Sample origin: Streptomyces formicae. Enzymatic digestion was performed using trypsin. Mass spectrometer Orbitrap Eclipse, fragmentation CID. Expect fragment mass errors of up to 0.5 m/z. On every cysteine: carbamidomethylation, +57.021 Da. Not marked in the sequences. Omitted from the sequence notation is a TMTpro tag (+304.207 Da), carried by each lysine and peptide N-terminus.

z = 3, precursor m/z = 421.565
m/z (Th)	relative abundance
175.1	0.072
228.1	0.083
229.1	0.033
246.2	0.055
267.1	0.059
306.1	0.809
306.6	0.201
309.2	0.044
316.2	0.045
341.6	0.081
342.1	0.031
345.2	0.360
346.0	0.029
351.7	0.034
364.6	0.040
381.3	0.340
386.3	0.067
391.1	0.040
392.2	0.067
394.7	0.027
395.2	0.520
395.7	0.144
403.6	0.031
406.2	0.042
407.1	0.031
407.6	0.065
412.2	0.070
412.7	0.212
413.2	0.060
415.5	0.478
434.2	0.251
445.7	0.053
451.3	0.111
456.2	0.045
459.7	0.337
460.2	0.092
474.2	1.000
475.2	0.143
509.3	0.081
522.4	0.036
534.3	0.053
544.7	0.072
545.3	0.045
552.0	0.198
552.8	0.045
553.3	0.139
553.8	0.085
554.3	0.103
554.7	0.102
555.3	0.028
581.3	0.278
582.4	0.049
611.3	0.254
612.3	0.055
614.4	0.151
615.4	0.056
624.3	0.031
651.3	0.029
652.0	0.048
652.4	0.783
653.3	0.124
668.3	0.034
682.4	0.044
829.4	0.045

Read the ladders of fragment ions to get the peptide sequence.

Precursor m/z 421.565 at 3+ works out to 1261.673 Da neutral mass.

The y series is read from the C-terminus and starts from water plus a proton (19.018):
y1 175.1: +156.1 = R
y2 246.2: +71.1 = A
y3 345.2: +99.0 = V
y4 474.2: +129.0 = E
y5 611.3: +137.1 = H
y6 682.4: +71.1 = A
y7 829.4: +147.0 = F
Last y ion to whole peptide (MH+): 433.3 = E with the terminal +304.21

b ions, from the N-terminus, starting at a proton (1.007):
b1 434.2: +433.2 = E with the terminal +304.21
b2 581.3: +147.1 = F
b3 652.4: +71.1 = A

The spectrum matches EFAHEVAR, whose calculated mass is 1261.674 Da.

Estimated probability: 99%
Identified fragments: 175.1 [y1+] | 228.1 [y2-H2O+ or y6+++] | 246.2 [y2+] | 306.1 [y5++] | 341.6 [y6++] | 345.2 [y3+] | 395.2 [b4++] | 434.2 [b1+] | 456.2 [y4-H2O+] | 459.7 [b5++] | 474.2 [y4+] | 475.2 [y4+ isotope] | 509.3 [b6++] | 544.7 [b7++] | 553.3 [a2+] | 581.3 [b2+] | 582.4 [b2+ isotope] | 611.3 [y5+] | 612.3 [y5+ isotope] | 624.3 [a3+] | 652.4 [b3+] | 653.3 [b3+ isotope] | 682.4 [y6+] | 829.4 [y7+]